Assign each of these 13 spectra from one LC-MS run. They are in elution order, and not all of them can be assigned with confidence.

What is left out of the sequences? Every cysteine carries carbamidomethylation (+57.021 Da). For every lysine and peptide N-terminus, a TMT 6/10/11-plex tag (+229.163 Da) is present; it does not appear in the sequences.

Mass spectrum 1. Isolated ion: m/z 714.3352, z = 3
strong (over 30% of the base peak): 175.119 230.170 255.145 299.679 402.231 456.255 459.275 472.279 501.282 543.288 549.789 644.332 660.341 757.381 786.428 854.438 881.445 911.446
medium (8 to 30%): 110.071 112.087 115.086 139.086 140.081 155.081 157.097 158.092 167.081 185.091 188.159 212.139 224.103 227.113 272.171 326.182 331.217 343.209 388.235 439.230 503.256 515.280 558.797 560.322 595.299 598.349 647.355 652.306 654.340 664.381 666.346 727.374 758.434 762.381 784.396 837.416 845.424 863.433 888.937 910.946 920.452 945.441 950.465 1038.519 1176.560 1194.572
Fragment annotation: 175.12 y1 +R | 343.21 y3 +PA | 757.38 y7 | 854.44 y8 +P | 1038.52 y10 +PS | 598.35 b3 +RPD | 299.68 b3++ | 158.09 y1-NH3 | 326.18 y3-NH3 | 837.42 y8-NH3 | 503.26 b8-H3PO4++ | 595.30 b10-H3PO4++ | 110.07 Imm-H | 112.09 Imm-R-NH3 | 230.17 whole tag
Top hit: RPDHS(ph)GGSPSPPTSEPAR, probability 0.45 / RPDHSGGS(ph)PSPPTSEPAR, probability 0.45
Too few site-determining ions to place the modification firmly.
Species: Homo sapiens

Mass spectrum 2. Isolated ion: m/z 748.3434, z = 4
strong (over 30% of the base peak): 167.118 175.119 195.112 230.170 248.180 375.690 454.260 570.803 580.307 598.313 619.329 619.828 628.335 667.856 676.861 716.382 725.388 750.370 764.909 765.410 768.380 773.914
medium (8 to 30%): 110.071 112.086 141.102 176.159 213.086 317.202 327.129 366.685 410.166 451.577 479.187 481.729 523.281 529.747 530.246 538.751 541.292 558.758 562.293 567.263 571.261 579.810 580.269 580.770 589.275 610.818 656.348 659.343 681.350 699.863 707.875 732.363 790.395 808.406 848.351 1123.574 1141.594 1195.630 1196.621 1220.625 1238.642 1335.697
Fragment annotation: 175.12 y1 +R | 808.41 y7 | 579.81 y10++ +PPR | 628.34 y11++ +P | 676.86 y12++ +P | 451.58 y12+++ | 725.39 y13++ +P | 773.91 y14++ +P | 317.20 b1 +S | 454.26 b2 +H | 541.29 b3 +S | 598.31 b4 +G | 790.40 y7-H2O | 1141.59 y10-NH3 | 570.80 y10-H2O++ | 1238.64 y11-NH3 | 619.33 y11-H2O++ | 619.83 y11-NH3++ | 1335.70 y12-NH3 | 667.86 y12-H2O++ | 716.38 y13-H2O++ | 764.91 y14-H2O++ | 523.28 b3-H2O | 580.31 b4-H2O | 681.35 b5-H2O | 768.38 b6-H3PO4 | 848.35 b6-H2O | 167.12 internal PP-CO | 195.11 internal PP | 213.09 internal PD | 327.13 internal PDN | 110.07 Imm-H | 112.09 Imm-R-NH3 | 230.17 whole tag | 765.41 y14-H2O++ isotope
Top hit: SHSGTS(ph)PDNT(ph)APPPPPPRPQPSHSR, probability 0.55 / SHSGT(ph)S(ph)PDNTAPPPPPPRPQPSHSR, probability 0.30 / SHSGT(ph)SPDNT(ph)APPPPPPRPQPSHSR, probability 0.10
Too few site-determining ions to place the modification firmly.
Species: Homo sapiens

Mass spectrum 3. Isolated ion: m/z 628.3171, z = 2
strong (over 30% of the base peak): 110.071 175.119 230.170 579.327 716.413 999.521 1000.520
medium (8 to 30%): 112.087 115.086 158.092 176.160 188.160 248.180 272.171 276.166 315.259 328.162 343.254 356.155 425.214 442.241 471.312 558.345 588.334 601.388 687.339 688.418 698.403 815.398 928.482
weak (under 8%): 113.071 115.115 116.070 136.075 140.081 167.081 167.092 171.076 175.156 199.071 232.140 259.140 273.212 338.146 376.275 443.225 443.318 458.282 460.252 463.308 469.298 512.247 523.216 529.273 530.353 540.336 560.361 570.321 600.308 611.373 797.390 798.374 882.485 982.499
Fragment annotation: 175.12 y1 +R | 276.17 y2 +T | 460.25 y4 +PS | 343.25 b1 +L | 471.31 b2 +Q | 558.35 b3 +S | 158.09 y1-NH3 | 259.14 y2-NH3 | 442.24 y4-H2O | 443.23 y4-NH3 | 529.27 y5-H3PO4 | 600.31 y6-H3PO4 | 687.34 y7-H3PO4 | 815.40 y8-H3PO4 | 540.34 b3-H2O | 611.37 b4-H2O | 698.40 b5-H3PO4 | 882.49 b7-H3PO4 | 315.26 a1 | 443.32 a2 | 530.35 a3 | 579.33 precursor-H3PO4++ | 112.09 Imm-R-NH3 | 230.17 whole tag
Top hit: LQSAS(ph)PSTR, probability 0.90 / LQSASPS(ph)TR, probability 0.10
Too few site-determining ions to place the modification firmly.
Modified residues: phosphorylation on S5
Elemental formula: C46[13C]4H88N14[15N]O20P
Species: Homo sapiens
Order not fixed by the main ion series: A4-S5, P6-S7

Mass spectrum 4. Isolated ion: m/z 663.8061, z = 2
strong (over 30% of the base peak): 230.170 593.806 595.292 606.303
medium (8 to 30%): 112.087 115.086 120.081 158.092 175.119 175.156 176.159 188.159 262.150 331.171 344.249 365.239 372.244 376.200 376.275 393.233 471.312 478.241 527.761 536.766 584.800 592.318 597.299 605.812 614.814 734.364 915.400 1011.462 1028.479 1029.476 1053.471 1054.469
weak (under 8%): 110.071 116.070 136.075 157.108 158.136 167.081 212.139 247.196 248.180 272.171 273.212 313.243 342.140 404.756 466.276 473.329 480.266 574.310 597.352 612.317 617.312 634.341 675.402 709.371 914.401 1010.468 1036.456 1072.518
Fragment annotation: 175.12 y1 +R | 262.15 y2 +S | 393.23 b1 +Y | 480.27 b2 +S | 595.29 b3 +D | 376.20 b4++ +R | 157.11 y1-H2O | 158.09 y1-NH3 | 331.17 y3-H3PO4 | 478.24 y4-H3PO4 | 634.34 y5-H3PO4 | 734.36 b4-NH3 | 527.76 b7-H3PO4++ | 365.24 a1 | 614.81 precursor-H3PO4++ | 112.09 Imm-R-NH3 | 120.08 Imm-F | 136.08 Imm-Y | 230.17 whole tag
Top hit: YSDRFS(ph)SR, probability 0.85 / YSDRFSS(ph)R, probability 0.15
Too few site-determining ions to place the modification firmly.
Modified residues: phosphorylation on S6
Elemental formula: C51[13C]4H85N15[15N]O20P
Species: Homo sapiens
Order not fixed by the main ion series: F5-S6

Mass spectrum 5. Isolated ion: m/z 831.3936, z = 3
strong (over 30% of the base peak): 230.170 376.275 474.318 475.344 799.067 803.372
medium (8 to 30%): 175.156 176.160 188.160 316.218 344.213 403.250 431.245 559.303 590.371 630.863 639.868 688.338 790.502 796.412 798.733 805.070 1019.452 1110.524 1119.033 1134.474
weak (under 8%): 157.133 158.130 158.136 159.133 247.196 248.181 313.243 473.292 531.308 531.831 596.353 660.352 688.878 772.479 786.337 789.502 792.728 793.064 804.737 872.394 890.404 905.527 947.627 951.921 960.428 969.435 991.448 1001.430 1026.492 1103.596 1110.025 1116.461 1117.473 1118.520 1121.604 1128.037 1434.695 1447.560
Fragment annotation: 376.28 y1 +K | 475.34 y2 +V | 590.37 y3 +D | 947.63 y4 +K | 474.32 y4++ | 531.83 y5++ +D | 596.35 y6++ +E | 344.21 b1 +N | 431.25 b2 +S | 559.30 b3 +Q | 803.37 b5 +ED | 890.40 b6 +S | 1019.45 b7 +E | 1134.47 b8 +D | 630.86 y7-H3PO4++ | 796.41 y10-H3PO4++ | 872.39 b6-H2O | 1001.43 b7-H2O | 1116.46 b8-H2O | 1447.56 b11-H3PO4 | 960.43 b13-H3PO4++ | 316.22 a1 | 403.25 a2 | 531.31 a3 | 991.45 a7 | 798.73 precursor-H3PO4+++ | 473.29 internal DK | 230.17 whole tag | 799.07 precursor-H3PO4+++ isotope | 1117.47 b8-H2O isotope
Top hit: NSQEDSEDS(ph)EDKDVK, probability 0.99
Modified residues: phosphorylation on S9
Elemental formula: C90[13C]12H166N22[15N]3O44P
Species: Homo sapiens
Order not fixed by the main ion series: E4-D5

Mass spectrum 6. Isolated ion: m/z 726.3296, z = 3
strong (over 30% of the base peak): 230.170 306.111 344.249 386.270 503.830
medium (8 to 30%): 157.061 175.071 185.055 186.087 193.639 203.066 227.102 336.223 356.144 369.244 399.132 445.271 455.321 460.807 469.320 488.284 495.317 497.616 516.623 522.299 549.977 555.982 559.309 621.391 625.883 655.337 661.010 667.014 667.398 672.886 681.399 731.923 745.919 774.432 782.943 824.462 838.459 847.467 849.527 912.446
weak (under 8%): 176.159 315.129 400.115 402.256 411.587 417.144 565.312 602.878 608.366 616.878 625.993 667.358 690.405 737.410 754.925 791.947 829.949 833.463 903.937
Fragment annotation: 386.27 b1 +R | 193.64 b1++ | 469.32 b4++ +PPK | 175.07 y2-H3PO4 | 306.11 y3-H3PO4 | 460.81 b4-NH3++ | 503.83 b5-H3PO4++ | 616.88 b7-H3PO4++ | 681.40 b8-H3PO4++ | 745.92 b9-H3PO4++ | 774.43 b10-H3PO4++ | 838.46 b11-H3PO4++ | 455.32 a2 | 315.13 internal EGQ | 356.14 internal PEE | 230.17 whole tag
Top hit: RPPKS(ph)PEEEGQMS(ph)S, probability 0.90 / RPPKS(ph)PEEEGQMSS(ph), probability 0.10
Too few site-determining ions to place the modification firmly.
Modified residues: phosphorylation on S5 and phosphorylation on S13
Elemental formula: C79[13C]8H145N21[15N]2O35P2S
Species: Homo sapiens
Order not fixed by the main ion series: P2-K4, S5-S14

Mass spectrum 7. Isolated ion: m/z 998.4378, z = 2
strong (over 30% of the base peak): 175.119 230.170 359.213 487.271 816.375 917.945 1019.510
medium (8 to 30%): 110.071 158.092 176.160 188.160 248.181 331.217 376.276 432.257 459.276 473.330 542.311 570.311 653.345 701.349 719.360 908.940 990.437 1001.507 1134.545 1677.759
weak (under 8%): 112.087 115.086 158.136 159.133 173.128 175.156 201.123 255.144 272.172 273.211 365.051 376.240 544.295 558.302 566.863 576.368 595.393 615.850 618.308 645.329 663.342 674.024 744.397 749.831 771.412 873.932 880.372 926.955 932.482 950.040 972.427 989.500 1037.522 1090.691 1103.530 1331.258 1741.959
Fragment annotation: 175.12 y1 +R | 432.26 y4 +GSL | 359.21 b1 +E | 487.27 b2 +Q | 618.31 b3 +M | 158.09 y1-NH3 | 558.30 y6-H3PO4 | 645.33 y7-H3PO4 | 932.48 y10-H3PO4 | 1019.51 y11-H3PO4 | 701.35 b4-CH4SO | 331.22 a1 | 459.28 a2 | 112.09 Imm-R-NH3 | 230.17 whole tag
Top hit: EQMM(ox)NSSISSGS(ph)GSLR, probability 0.35 / EQMM(ox)NSSIS(ph)SGSGSLR, probability 0.30 / EQMM(ox)NSS(ph)ISSGSGSLR, probability 0.20 / EQMM(ox)NSSISS(ph)GSGSLR, probability 0.05
Too few site-determining ions to place the modification firmly.
Species: Homo sapiens

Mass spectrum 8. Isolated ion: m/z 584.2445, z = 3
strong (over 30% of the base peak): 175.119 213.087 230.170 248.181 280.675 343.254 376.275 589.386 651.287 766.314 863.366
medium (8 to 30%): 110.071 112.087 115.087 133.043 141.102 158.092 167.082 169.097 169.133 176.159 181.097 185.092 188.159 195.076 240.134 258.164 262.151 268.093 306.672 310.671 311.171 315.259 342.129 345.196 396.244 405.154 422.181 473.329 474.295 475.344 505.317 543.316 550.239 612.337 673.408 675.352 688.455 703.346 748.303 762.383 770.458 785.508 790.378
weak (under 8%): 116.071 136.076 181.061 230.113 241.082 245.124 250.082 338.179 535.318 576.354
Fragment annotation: 175.12 y1 +R | 262.15 y2 +S | 422.18 y3 +C | 550.24 y4 +Q | 651.29 y5 +T | 766.31 y6 +D | 863.37 y7 +P | 343.25 b1 +I | 474.30 b2 +M | 158.09 y1-NH3 | 245.12 y2-NH3 | 405.15 y3-NH3 | 748.30 y6-H2O | 543.32 b3-H3PO4 | 703.35 b4-H3PO4 | 790.38 b5-H3PO4 | 315.26 a1 | 112.09 Imm-R-NH3 | 133.04 Imm-C(cam) | 230.17 whole tag
Top hit: IMS(ph)CSPDTQCSR, probability 0.75 / IMSCS(ph)PDTQCSR, probability 0.25
Too few site-determining ions to place the modification firmly.
Species: Homo sapiens

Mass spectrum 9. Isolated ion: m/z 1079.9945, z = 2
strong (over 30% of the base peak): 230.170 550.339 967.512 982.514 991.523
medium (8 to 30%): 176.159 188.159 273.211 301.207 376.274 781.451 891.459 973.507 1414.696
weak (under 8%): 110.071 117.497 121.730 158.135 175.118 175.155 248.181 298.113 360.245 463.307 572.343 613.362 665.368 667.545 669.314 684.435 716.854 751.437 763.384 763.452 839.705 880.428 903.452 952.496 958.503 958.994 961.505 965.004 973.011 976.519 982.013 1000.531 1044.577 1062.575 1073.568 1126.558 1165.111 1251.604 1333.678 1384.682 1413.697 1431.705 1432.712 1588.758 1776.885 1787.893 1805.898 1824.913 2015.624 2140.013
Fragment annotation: 376.27 y1 +K | 463.31 y2 +S | 550.34 y3 +S | 665.37 y4 +D | 891.46 y6 +PE | 301.21 b1 +A | 1251.60 y10-H3PO4 | 613.36 b4-H3PO4 | 273.21 a1 | 230.17 whole tag
Top hit: AS(ph)SRVSGS(ph)FPEDSSK, probability 0.35 / ASS(ph)RVSGS(ph)FPEDSSK, probability 0.25 / AS(ph)SRVS(ph)GSFPEDSSK, probability 0.20 / ASS(ph)RVS(ph)GSFPEDSSK, probability 0.15
Too few site-determining ions to place the modification firmly.
Species: Homo sapiens

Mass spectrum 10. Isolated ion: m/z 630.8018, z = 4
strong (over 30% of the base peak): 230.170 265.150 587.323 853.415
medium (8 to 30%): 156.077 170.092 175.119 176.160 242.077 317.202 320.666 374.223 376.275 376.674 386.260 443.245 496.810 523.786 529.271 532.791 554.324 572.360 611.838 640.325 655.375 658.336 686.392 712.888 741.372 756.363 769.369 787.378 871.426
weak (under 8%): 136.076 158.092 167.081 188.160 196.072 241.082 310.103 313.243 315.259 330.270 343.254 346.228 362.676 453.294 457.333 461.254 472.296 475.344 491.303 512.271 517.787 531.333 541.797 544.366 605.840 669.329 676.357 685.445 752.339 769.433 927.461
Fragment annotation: 175.12 y1 +R | 529.27 y4 +PQE | 317.20 b1 +S | 374.22 b2 +G | 461.25 b3 +S | 158.09 y1-NH3 | 669.33 y6-H3PO4 | 756.36 y7-H3PO4 | 853.42 y8-H3PO4 | 605.84 y9-H3PO4++ | 655.38 y10-H3PO4++ | 712.89 y11-H3PO4++ | 769.43 y12-H3PO4++ | 443.25 b3-H2O | 658.34 b5-H3PO4 | 787.38 b6-H3PO4 | 346.23 a2 | 572.36 internal DVK | 685.45 internal LDVK | 230.17 whole tag
Top hit: SGSS(ph)QELDVKPSAS(ph)PQER, probability 0.75 / SGS(ph)SQELDVKPSAS(ph)PQER, probability 0.15
Too few site-determining ions to place the modification firmly.
Species: Homo sapiens

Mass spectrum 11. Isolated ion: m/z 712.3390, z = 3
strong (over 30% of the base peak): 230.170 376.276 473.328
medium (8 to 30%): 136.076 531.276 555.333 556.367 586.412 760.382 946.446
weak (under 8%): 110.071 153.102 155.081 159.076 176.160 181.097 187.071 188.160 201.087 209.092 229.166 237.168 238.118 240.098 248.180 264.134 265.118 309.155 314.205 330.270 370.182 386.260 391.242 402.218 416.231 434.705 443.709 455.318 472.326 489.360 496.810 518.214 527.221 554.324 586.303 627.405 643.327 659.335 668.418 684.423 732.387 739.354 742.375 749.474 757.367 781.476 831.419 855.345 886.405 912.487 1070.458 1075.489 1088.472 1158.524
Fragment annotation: 376.28 y1 +K | 473.33 y2 +P | 237.17 y2++ | 586.41 y3 +L | 749.47 y4 +Y | 416.23 b2 +GE | 855.35 b6 | 455.32 y2-H2O | 586.30 b4-H3PO4 | 643.33 b5-H3PO4 | 757.37 b6-H3PO4 | 886.41 b7-H3PO4 | 1088.47 b9-H3PO4 | 159.08 internal DA-CO | 187.07 internal DA | 201.09 internal AE | 136.08 Imm-Y | 230.17 whole tag
Top hit: GETS(ph)GNESDAEYLPK, probability 0.65 / GET(ph)SGNESDAEYLPK, probability 0.30
Too few site-determining ions to place the modification firmly.
Species: Homo sapiens

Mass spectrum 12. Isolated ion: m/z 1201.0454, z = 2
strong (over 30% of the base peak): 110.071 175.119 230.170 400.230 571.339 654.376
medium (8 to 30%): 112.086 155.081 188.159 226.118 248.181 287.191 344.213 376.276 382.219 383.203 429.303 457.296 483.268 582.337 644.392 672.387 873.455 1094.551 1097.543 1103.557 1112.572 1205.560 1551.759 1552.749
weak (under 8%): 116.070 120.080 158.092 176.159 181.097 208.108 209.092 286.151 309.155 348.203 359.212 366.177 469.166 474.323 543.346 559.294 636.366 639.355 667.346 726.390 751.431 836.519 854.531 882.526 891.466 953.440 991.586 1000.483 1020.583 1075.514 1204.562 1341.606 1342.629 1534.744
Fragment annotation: 175.12 y1 +R | 400.23 y3 +PQ | 287.19 b1 +G | 344.21 b2 +G | 457.30 b3 +L | 571.34 b4 +N | 158.09 y1-NH3 | 286.15 y2-NH3 | 382.22 y3-H2O | 383.20 y3-NH3 | 483.27 y4-H3PO4 | 582.34 y5-H3PO4 | 639.36 y6-H3PO4 | 726.39 y7-H3PO4 | 873.46 y8-H3PO4 | 1075.51 y10-H3PO4 | 1204.56 y11-H3PO4 | 1341.61 y12-H3PO4 | 1551.76 y14-H3PO4 | 654.38 b5-H3PO4 | 751.43 b6-H3PO4 | 429.30 a3 | 543.35 a4 | 226.12 internal PQ | 348.20 internal PLH | 469.17 internal HESD | 110.07 Imm-H | 112.09 Imm-R-NH3 | 120.08 Imm-F | 230.17 whole tag | 1205.56 y11-H3PO4 isotope
Top hit: GGLNT(ph)PLHESDFSGVT(ph)PQR, probability 0.90 / GGLNTPLHES(ph)DFSGVT(ph)PQR, probability 0.05
Too few site-determining ions to place the modification firmly.
Modified residues: phosphorylation on T5 and phosphorylation on T16
Elemental formula: C94[13C]4H156N27[15N]O38P2
Species: Homo sapiens
Order not fixed by the main ion series: T5-T16, P17-Q18

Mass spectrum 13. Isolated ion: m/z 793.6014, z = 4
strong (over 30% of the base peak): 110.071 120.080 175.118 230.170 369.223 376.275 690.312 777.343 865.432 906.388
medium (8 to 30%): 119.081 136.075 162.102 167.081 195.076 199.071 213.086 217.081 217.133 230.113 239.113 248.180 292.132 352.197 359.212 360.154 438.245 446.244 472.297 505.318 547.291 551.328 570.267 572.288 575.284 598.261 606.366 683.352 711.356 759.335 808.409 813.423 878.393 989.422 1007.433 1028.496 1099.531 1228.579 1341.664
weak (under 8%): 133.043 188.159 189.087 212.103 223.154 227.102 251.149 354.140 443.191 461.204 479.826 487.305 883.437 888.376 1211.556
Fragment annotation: 175.12 y1 +R | 369.22 y3 +PP | 598.26 y15+++ | 359.21 b1 +E | 446.24 b2 +S | 575.28 b3 +E | 690.31 b4 +D | 777.34 b5 +S | 906.39 b6 +E | 1007.43 b7 +T | 352.20 y3-NH3 | 438.25 y4-H3PO4 | 551.33 y5-H3PO4 | 711.36 y6-H3PO4 | 808.41 y7-H3PO4 | 865.43 y8-H3PO4 | 1028.50 y9-H3PO4 | 1099.53 y10-H3PO4 | 1228.58 y11-H3PO4 | 1341.66 y12-H3PO4 | 759.34 b5-H2O | 888.38 b6-H2O | 989.42 b7-H2O | 547.29 a3 | 878.39 a6 | 189.09 internal SE-CO | 199.07 internal SE-H2O | 212.10 internal TQ-H2O | 217.08 internal SE | 223.15 internal HL-CO | 230.11 internal TQ | 239.11 internal TH | 251.15 internal HL | 354.14 internal DTH | 360.15 internal PFD | 461.20 internal PFDT | 110.07 Imm-H | 120.08 Imm-F | 133.04 Imm-C(cam) | 136.08 Imm-Y | 230.17 whole tag
Top hit: ESEDSETQPFDTHLEAYGPCLS(ph)PPR, probability 0.99
Modified residues: phosphorylation on S22
Elemental formula: C130[13C]4H201N33[15N]O51PS
Species: Homo sapiens
Order not fixed by the main ion series: Q8-F10, D11-S22

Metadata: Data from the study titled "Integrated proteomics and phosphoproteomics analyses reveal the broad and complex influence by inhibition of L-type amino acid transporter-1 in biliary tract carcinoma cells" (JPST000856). In terms of species, the sample is from Homo sapiens. The sample: strain: KKU-213; material: biliary tract cancer cells; extract: IMAC phosphopeptide enrichment. Digestion enzyme: trypsin. Instrument used: Q Exactive.